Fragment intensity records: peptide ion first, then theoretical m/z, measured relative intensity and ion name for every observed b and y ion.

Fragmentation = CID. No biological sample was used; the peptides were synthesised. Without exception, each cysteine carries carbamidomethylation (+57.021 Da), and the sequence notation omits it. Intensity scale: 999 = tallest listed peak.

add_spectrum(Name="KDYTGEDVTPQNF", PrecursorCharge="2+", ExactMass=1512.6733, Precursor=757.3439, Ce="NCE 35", ms2=[(1009.447, 999, "b9"), (505.241, 669, "y4"), (908.400, 430, "b8"), (606.288, 340, "y5"), (674.804, 230, "b12^2"), (694.304, 110, "b6"), (1234.559, 110, "b11"), (820.384, 50, "y7"), (1107.495, 40, "y10"), (280.129, 30, "y2"), (809.331, 30, "b7"), (1006.448, 30, "y9"), (407.193, 20, "b3"), (408.188, 20, "y3"), (508.240, 20, "b4"), (705.357, 20, "y6"), (617.783, 10, "b11^2")])

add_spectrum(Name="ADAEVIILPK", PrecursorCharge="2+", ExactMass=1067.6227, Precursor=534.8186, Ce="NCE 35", ms2=[(357.250, 999, "y3"), (712.388, 819, "b7"), (583.418, 729, "y5"), (825.472, 589, "b8"), (682.486, 579, "y6"), (244.166, 410, "y2"), (470.334, 390, "y4"), (486.219, 390, "b5"), (599.304, 320, "b6"), (882.566, 300, "y8"), (387.151, 230, "b4"), (811.529, 210, "y7"), (441.787, 150, "y8^2"), (258.108, 80, "b3"), (187.071, 70, "b2"), (341.747, 60, "y6^2"), (922.524, 30, "b9"), (499.300, 20, "y9^2")])

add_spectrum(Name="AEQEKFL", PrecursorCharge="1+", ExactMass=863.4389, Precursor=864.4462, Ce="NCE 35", ms2=[(733.352, 999, "b6"), (458.188, 320, "b4"), (586.283, 250, "b5"), (664.366, 70, "y5"), (407.265, 60, "y3"), (329.146, 40, "b3"), (536.308, 30, "y4")])

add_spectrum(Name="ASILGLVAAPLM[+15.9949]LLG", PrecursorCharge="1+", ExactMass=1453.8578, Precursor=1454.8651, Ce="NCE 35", ms2=[(1379.833, 999, "b14"), (659.380, 969, "y6"), (1266.749, 490, "b13"), (730.417, 380, "y7"), (796.493, 270, "b9"), (801.454, 230, "y8"), (1153.665, 230, "b12"), (725.456, 100, "b8"), (900.522, 90, "y9"), (1070.628, 90, "y11"), (1006.630, 80, "b11"), (1183.712, 60, "y12"), (654.419, 30, "b7"), (1296.796, 30, "y13"), (893.545, 20, "b10"), (1013.606, 20, "y10"), (1383.828, 20, "y14"), (555.350, 10, "b6")])

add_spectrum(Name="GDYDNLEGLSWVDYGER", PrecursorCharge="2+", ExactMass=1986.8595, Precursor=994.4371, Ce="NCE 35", ms2=[(1011.453, 999, "y8"), (1181.559, 649, "y10"), (639.273, 450, "y5"), (924.421, 450, "y7"), (1310.601, 430, "y11"), (977.421, 370, "b9"), (738.342, 350, "y6"), (965.926, 250, "y16^2"), (524.246, 240, "y4"), (1349.601, 160, "b12"), (1124.537, 130, "y9"), (1064.453, 120, "b10"), (1464.628, 100, "b13"), (1250.532, 90, "b11"), (678.273, 80, "b6"), (807.316, 80, "b7"), (864.337, 80, "b8"), (361.183, 70, "y3"), (908.413, 60, "y15^2"), (1423.685, 60, "y12"), (1537.728, 60, "y13"), (1627.691, 60, "b14"), (826.881, 40, "y14^2"), (1813.755, 40, "b16"), (769.368, 30, "y13^2"), (451.146, 20, "b4"), (565.189, 20, "b5"), (591.283, 20, "y10^2"), (655.804, 20, "y11^2"), (1652.755, 20, "y14"), (506.230, 10, "y8^2"), (562.772, 10, "y9^2")])

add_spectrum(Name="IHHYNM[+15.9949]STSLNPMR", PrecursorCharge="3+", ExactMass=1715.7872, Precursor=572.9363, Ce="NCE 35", ms2=[(717.371, 999, "y6"), (657.798, 925, "b11^2"), (517.255, 888, "y4"), (403.212, 629, "y3"), (544.235, 592, "b9^2"), (500.719, 555, "b8^2"), (600.777, 481, "b10^2"), (406.679, 444, "b6^2"), (630.339, 444, "y5"), (551.273, 370, "b4"), (526.747, 333, "y9^2"), (450.195, 259, "b7^2"), (818.419, 259, "y7"), (733.829, 185, "y12^2"), (905.451, 148, "y8"), (665.315, 111, "b5"), (802.359, 111, "y13^2"), (899.383, 111, "b7"), (251.150, 74, "b2"), (333.161, 74, "b5^2"), (359.189, 74, "y6^2"), (388.209, 74, "b3"), (409.713, 74, "y7^2"), (453.229, 74, "y8^2"), (583.768, 74, "y10^2"), (771.845, 74, "b13^2"), (812.351, 74, "b6"), (259.131, 37, "y4^2"), (276.140, 37, "b4^2"), (315.673, 37, "y5^2"), (1000.431, 37, "b8")])

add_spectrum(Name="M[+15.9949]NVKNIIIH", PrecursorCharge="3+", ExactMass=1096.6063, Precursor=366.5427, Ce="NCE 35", ms2=[(361.154, 999, "b3"), (382.245, 577, "y3"), (358.692, 239, "b6^2"), (269.161, 225, "y2"), (418.771, 197, "y7^2"), (156.077, 155, "y1"), (603.292, 155, "b5"), (305.190, 113, "y5^2"), (475.793, 113, "y8^2"), (495.329, 98, "y4"), (262.086, 70, "b2"), (716.376, 70, "b6"), (248.168, 42, "y4^2"), (471.776, 42, "b8^2"), (489.249, 42, "b4"), (245.128, 28, "b4^2"), (302.150, 28, "b5^2"), (415.234, 28, "b7^2"), (609.372, 28, "y5"), (191.626, 14, "y3^2"), (829.460, 14, "b7")])

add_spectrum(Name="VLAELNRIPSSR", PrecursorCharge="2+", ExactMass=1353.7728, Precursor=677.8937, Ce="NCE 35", ms2=[(446.236, 999, "y4"), (471.778, 773, "y8^2"), (909.552, 773, "b8"), (796.468, 622, "b7"), (559.320, 434, "y5"), (1180.668, 264, "b11"), (571.817, 189, "y10^2"), (628.359, 132, "y11^2"), (213.160, 113, "b2"), (413.239, 113, "b4"), (1093.636, 94, "b10"), (942.548, 75, "y8"), (284.197, 57, "b3"), (398.737, 57, "b7^2"), (262.151, 38, "y2"), (349.183, 38, "y3"), (358.214, 38, "y6^2"), (415.236, 38, "y7^2"), (455.279, 38, "b8^2"), (503.806, 38, "b9^2"), (526.324, 38, "b5"), (536.299, 38, "y9^2"), (829.464, 38, "y7"), (715.421, 19, "y6")])

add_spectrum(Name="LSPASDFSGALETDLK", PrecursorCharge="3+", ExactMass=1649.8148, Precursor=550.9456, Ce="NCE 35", ms2=[(725.857, 999, "y14^2"), (605.314, 210, "y5"), (718.341, 180, "b7"), (933.431, 150, "b10"), (201.123, 130, "b2"), (423.732, 90, "y8^2"), (260.197, 80, "y2"), (476.271, 60, "y4"), (375.224, 50, "y3"), (641.812, 50, "y12^2"), (769.373, 50, "y15^2"), (369.213, 40, "b4"), (846.457, 40, "y8"), (862.394, 40, "b9"), (571.272, 30, "b6"), (395.221, 20, "y7^2"), (456.245, 20, "b5"), (805.373, 20, "b8"), (303.161, 10, "y5^2"), (598.296, 10, "y11^2"), (677.330, 10, "y13^2"), (789.435, 10, "y7")])

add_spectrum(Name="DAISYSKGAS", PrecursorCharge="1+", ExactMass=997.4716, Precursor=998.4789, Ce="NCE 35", ms2=[(893.436, 999, "b9"), (822.399, 230, "b8"), (883.452, 220, "y9"), (637.283, 190, "b6"), (699.331, 160, "y7"), (449.235, 120, "y5"), (612.299, 90, "y6"), (362.203, 80, "y4"), (765.378, 80, "b7"), (550.251, 70, "b5"), (812.415, 50, "y8")])

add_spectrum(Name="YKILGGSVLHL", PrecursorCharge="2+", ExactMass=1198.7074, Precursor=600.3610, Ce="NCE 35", ms2=[(534.814, 999, "b10^2"), (908.556, 979, "y9"), (795.472, 849, "y8"), (682.388, 809, "y7"), (518.334, 440, "b4"), (405.250, 400, "b3"), (292.166, 380, "b2"), (568.345, 260, "y5"), (931.561, 180, "b9"), (625.367, 170, "y6"), (575.355, 120, "b5"), (269.161, 100, "y2"), (382.245, 60, "y3"), (481.313, 50, "y4"), (818.477, 50, "b8"), (1068.620, 50, "b10"), (719.409, 40, "b7"), (284.676, 30, "y5^2"), (632.377, 30, "b6"), (341.698, 20, "y7^2"), (398.240, 20, "y8^2"), (454.782, 20, "y9^2"), (466.284, 20, "b9^2")])